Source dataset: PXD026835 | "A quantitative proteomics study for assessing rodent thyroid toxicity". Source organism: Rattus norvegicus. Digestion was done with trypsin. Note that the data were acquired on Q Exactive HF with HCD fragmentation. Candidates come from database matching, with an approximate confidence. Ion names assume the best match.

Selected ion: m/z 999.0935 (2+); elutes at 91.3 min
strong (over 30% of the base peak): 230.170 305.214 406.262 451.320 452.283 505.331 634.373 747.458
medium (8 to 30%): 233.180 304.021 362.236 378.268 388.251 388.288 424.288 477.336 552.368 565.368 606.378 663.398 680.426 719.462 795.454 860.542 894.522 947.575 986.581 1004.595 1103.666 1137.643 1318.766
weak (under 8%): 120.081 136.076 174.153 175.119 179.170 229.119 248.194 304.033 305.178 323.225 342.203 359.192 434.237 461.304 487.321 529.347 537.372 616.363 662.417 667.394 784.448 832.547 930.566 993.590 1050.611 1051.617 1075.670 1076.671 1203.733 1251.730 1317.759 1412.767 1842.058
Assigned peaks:
| m/z | ion |
|---|---|
| 634.37 | b_3 |
| 406.26 | b_1 |
| 747.46 | b_4 |
| 451.32 | y_1 |
| 305.21 | tag ion |
| 505.33 | b_2 |
| 552.37 | y_2 |
| 860.54 | b_5 |
| 680.43 | y_3 |
| 795.45 | y_4 |
| 606.38 | a_3 |
| 663.40 | y_3-NH3 |
| 894.52 | y_5 |
| 719.46 | a_4 |
| 477.34 | a_2 |
| 1004.60 | b_7 |
| 1137.64 | y_8 |
| 378.27 | a_1 |
| 1103.67 | b_8 |
| 947.58 | b_6 |
| 986.58 | b_7-H2O |
| 662.42 | y_3-H2O |
| 1051.62 | y_7+i |
| 1050.61 | y_7 |
| 342.20 | VEL internal |
| 487.32 | b_2-H2O |
| 832.55 | a_5 |
| 229.12 | VE internal |
| 1076.67 | a_8+i |
| 1317.76 | b_10 |
| 993.59 | y_6 |
| 616.36 | b_3-H2O |
| 1075.67 | a_8 |
Call: (tmtpro)-TVELLSGVVDQTK(tmtpro) (0.99)
Theoretical neutral mass: 1996.1702 Da | Mass error: +1.1 ppm | Intensity explained: 69% | Bonds covered: 12 of 12 | Protein: Electrogenic aspartate/glutamate antiporter SLC25A13, mitochondrial (Slc25a13, F1LZW6) | Species: Rattus norvegicus | Measured neutral mass: 1996.172 Da